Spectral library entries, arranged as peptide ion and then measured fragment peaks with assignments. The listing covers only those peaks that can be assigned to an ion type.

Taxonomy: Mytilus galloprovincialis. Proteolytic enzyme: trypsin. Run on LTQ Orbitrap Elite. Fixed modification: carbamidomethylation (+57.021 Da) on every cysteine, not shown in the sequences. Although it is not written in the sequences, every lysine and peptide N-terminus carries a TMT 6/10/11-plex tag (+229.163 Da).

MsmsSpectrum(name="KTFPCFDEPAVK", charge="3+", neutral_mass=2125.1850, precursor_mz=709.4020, data={120.081: (15, "immonium F"), 230.170: (59, "intact tag"), 376.276: (49, "y1"), 475.343: (48, "y2"), 520.187: (10, "PCFD internal"), 546.383: (30, "y3"), 587.425: (20, "b1"), 643.433: (100, "y4"), 688.473: (10, "b2"), 754.465: (9, "y5-H2O"), 772.475: (26, "y5"), 807.547: (24, "a3"), 835.543: (14, "b3"), 887.502: (16, "y6"), 1034.568: (10, "y7"), 1194.600: (10, "y8"), 1291.647: (15, "y9"), 1354.717: (22, "b7"), 1539.762: (8, "y11")})
Estimated confidence: very strong, 99%